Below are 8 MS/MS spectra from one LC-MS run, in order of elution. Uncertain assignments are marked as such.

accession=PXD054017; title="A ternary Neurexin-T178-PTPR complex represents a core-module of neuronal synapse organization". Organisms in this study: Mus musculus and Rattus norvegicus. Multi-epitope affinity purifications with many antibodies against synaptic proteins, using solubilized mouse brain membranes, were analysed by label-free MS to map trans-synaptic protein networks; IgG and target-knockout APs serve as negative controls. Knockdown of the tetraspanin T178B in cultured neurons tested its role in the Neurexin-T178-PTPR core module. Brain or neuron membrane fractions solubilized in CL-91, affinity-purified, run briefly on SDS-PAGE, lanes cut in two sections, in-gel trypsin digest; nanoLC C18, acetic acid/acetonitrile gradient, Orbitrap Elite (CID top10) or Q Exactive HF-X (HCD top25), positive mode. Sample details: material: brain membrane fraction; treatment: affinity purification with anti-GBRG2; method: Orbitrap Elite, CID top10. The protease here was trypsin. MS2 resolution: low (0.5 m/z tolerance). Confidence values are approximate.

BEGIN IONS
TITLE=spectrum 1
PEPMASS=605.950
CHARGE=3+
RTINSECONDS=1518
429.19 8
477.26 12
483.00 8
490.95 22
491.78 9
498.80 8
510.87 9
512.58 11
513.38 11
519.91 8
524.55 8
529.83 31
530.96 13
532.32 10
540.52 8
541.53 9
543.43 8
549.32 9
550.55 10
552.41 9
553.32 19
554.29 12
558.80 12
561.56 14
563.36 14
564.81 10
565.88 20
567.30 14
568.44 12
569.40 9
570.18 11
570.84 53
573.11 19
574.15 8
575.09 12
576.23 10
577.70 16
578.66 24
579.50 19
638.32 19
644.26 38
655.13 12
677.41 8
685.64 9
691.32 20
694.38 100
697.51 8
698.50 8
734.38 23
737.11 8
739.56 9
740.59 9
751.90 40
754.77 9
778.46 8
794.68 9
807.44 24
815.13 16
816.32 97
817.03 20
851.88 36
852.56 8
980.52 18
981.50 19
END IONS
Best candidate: IAEDPSRDGPSPTSGSS[Formyl]K
ID confidence: unlikely
Other candidates: IAEDPSRDGPSPTSGS[Formyl]SK (unlikely); IAEDPSRDGPSPTS[Formyl]GSSK (unlikely)
Too few site-determining ions to place the modification firmly.
Neutral mass: 1814.828 Da
Peaks accounted for under the best match: 691.32 y7, 778.46 y8, 524.55 y11^2+, 694.38 y14^2+, 751.90 y15^2+, 816.32 y16^2+, 851.88 y17^2+, 429.19 b4, 519.91 b10^2+, 563.36 b11^2+, 734.38 b15^2+

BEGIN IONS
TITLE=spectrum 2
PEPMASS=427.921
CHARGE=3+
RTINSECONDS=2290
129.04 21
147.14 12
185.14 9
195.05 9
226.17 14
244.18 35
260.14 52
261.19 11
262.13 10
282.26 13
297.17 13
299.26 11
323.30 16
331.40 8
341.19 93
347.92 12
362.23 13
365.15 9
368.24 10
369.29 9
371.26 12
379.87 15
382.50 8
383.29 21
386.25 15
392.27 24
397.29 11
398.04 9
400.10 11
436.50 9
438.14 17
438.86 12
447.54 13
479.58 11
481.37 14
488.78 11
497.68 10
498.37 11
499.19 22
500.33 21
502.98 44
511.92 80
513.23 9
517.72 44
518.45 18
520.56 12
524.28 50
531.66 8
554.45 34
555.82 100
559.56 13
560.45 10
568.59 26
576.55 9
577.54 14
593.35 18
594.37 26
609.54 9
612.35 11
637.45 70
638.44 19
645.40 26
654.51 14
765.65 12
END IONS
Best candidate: [Formyl]-RPEILKQEIK
ID confidence: likely
Other candidates: none found
Neutral mass: 1280.741 Da
Peaks accounted for: 147.14 y1, 260.14 y2, 645.40 y5, 323.30 y5^2+, 379.87 y6^2+, 436.50 y7^2+, 185.14 b1, 282.26 b2, 524.28 b4, 637.45 b5, 447.54 b7^2+, 511.92 b8^2+, 568.59 b9^2+, 502.98 b8-H2O^2+, 383.29 b6^2+ or a3, 638.44 b5 13C

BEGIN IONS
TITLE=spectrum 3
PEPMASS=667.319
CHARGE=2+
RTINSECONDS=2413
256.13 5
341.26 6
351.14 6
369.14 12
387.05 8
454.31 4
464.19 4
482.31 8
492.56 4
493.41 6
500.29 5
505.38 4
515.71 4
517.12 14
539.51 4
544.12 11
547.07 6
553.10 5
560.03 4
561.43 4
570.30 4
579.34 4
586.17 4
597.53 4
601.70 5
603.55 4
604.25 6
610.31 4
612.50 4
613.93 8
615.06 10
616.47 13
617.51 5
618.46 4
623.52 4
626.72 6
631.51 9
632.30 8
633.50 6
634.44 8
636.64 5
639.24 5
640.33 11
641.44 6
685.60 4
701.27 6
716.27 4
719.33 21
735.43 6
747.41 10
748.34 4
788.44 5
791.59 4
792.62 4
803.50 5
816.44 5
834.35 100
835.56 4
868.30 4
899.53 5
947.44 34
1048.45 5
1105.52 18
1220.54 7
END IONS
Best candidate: IDGTIDS[Formyl]SPC[Carbamidomethyl]LK
ID confidence: possible
Other candidates: IDGTIDSS[Formyl]PC[Carbamidomethyl]LK (possible)
Too few site-determining ions to place the modification firmly.
Neutral mass: 1332.623 Da
Peaks accounted for under the best match: 517.12 y4, 604.25 y5, 719.33 y6, 834.35 y7, 947.44 y8, 1048.45 y9, 1105.52 y10, 1220.54 y11, 701.27 y6-H2O, 816.44 y7-H2O, 369.14 b4-H2O, 482.31 b5-H2O

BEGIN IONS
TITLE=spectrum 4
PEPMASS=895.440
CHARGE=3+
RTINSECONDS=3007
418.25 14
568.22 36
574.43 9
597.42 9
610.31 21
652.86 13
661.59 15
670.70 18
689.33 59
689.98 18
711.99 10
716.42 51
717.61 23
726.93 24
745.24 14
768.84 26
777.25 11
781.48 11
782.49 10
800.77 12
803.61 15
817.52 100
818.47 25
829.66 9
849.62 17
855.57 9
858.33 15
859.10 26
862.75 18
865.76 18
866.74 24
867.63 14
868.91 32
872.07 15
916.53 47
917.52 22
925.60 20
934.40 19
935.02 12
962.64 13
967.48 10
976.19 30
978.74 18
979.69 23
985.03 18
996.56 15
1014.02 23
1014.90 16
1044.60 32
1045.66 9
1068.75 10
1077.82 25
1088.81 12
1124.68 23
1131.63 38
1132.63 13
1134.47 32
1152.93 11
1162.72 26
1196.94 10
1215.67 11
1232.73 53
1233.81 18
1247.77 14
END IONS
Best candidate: S[Formyl]QHQTKEEQSQITSQVTGQIGWR
ID confidence: unlikely
Other candidates: [Formyl]-SQHQTKEEQSQITSQVTGQIGWR (unlikely); SQHQTK[Formyl]EEQSQITSQVTGQIGWR (unlikely)
Too few site-determining ions to place the modification firmly.
Neutral mass: 2683.298 Da
Peaks accounted for under the best match: 418.25 y3, 716.42 y6, 817.52 y7, 916.53 y8, 1044.60 y9, 1131.63 y10, 1232.73 y11, 1088.81 y19^2+, 610.31 b5, 996.56 b8, 726.93 b12^2+, 934.40 b16^2+, 985.03 b17^2+, 1077.82 b19^2+, 1134.47 b20^2+, 1162.72 b21^2+, 1215.67 y11-NH3, 925.60 b16-H2O^2+, 976.19 b17-H2O^2+, 717.61 y6 13C, 818.47 y7 13C, 917.52 y8 13C, 1045.66 y9 13C, 1132.63 y10 13C, 1233.81 y11 13C

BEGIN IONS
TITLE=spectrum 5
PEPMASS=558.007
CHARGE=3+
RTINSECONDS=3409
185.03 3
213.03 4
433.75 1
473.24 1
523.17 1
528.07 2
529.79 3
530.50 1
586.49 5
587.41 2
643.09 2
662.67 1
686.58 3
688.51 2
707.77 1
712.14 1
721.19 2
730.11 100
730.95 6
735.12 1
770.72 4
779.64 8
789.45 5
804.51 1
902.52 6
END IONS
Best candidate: IVSSLLLGGSLVEGAKK at M+1
ID confidence: probable
Other candidates: none found
Elemental formula: C75H135N19O23
Explained intensity: 77%
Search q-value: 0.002
Neutral mass: 1670.999 Da (M+1 peak)
Peaks accounted for: 529.79 y11^2+, 586.49 y12^2+, 643.09 y13^2+, 686.58 y14^2+, 730.11 y15^2+, 779.64 y16^2+, 213.03 b2, 185.03 a2

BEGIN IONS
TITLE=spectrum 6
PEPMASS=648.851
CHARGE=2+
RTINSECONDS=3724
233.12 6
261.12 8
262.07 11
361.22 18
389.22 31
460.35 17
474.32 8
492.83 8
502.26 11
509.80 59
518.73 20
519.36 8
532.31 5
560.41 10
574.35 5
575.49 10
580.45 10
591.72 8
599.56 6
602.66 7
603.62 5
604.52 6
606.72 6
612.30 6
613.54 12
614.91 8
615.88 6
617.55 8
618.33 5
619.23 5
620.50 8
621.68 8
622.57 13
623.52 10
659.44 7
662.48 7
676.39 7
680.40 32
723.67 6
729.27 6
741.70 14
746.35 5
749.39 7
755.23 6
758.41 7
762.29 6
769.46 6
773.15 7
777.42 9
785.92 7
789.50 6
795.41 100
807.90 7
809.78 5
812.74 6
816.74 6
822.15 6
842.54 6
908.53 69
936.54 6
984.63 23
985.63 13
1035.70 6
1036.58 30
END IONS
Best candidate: FLQIS[Formyl]GYVVSR
ID confidence: probable
Other candidates: none found
Elemental formula: C60H93N15O17
Explained intensity: 56%
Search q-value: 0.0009
Protein: Ryanodine receptor 2 (Ryr2, E9Q401)
Neutral mass: 1295.687 Da
Peaks accounted for: 262.07 y2, 460.35 y4, 680.40 y6, 795.41 y7, 908.53 y8, 1036.58 y9, 518.73 y9^2+, 575.49 y10^2+, 261.12 b2, 389.22 b3, 502.26 b4, 936.54 b8, 1035.70 b9, 777.42 y7-H2O, 509.80 y9-H2O^2+, 233.12 a2, 474.32 a4, 361.22 y3 or a3

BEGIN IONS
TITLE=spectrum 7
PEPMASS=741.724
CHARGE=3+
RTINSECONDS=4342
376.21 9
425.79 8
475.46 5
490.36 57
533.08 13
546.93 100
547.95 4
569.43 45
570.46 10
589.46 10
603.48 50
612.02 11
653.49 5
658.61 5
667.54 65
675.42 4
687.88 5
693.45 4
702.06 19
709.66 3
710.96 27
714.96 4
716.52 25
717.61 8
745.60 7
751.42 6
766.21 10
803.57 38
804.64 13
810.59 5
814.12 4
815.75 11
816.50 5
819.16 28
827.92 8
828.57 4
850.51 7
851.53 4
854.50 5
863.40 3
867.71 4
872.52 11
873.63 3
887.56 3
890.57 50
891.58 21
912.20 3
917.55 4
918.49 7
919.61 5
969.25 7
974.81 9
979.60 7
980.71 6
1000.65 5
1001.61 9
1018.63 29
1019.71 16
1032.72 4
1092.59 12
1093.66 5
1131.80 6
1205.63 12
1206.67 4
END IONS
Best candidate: [Formyl]-DAQRHDVELLQSSFPAILR
ID confidence: possible
Other candidates: none found
Neutral mass: 2222.150 Da
Peaks accounted for: 569.43 y5, 716.52 y6, 803.57 y7, 890.57 y8, 1018.63 y9, 1131.80 y10, 751.42 b6, 376.21 b6^2+, 850.51 b7, 425.79 b7^2+, 979.60 b8, 490.36 b8^2+, 1092.59 b9, 546.93 b9^2+, 1205.63 b10, 603.48 b10^2+, 667.54 b11^2+, 710.96 b12^2+, 827.92 b14^2+, 912.20 b16^2+, 872.52 y8-H2O, 1000.65 y9-H2O, 1001.61 y9-NH3, 702.06 b12-H2O^2+, 819.16 b14-H2O^2+, 570.46 y5 13C, 717.61 y6 13C, 804.64 y7 13C, 851.53 b7 13C, 891.58 y8 13C, 1019.71 y9 13C, 1093.66 b9 13C, 1206.67 b10 13C

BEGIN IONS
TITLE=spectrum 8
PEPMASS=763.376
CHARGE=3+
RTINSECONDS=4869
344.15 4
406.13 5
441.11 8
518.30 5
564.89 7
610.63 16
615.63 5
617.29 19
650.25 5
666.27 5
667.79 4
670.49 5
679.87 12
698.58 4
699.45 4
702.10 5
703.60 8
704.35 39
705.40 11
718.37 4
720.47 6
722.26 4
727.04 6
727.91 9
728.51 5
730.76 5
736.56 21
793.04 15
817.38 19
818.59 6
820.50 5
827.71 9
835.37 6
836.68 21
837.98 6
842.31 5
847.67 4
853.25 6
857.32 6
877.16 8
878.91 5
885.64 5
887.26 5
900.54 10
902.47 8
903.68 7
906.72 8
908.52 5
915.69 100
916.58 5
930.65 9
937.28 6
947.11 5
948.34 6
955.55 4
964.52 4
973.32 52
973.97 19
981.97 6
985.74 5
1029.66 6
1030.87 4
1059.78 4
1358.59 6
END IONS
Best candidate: DS[Formyl]LDPSFTHAMQLLSVEIEK
ID confidence: possible
Other candidates: [Formyl]-DSLDPSFTHAMQLLSVEIEK (unlikely)
Too few site-determining ions to place the modification firmly.
Neutral mass: 2287.106 Da
Peaks accounted for under the best match: 518.30 y4, 617.29 y5, 704.35 y6, 817.38 y7, 930.65 y8, 699.45 y12^2+, 915.69 y16^2+, 610.63 y16^3+, 973.32 y17^2+, 1029.66 y18^2+, 344.15 b3, 1358.59 b12, 679.87 b12^2+, 736.56 b13^2+, 793.04 b14^2+, 836.68 b15^2+, 441.11 b4-H2O, 877.16 b16-H2O^2+, 827.71 b15-H2O^2+ or b15-NH3^2+, 705.40 y6 13C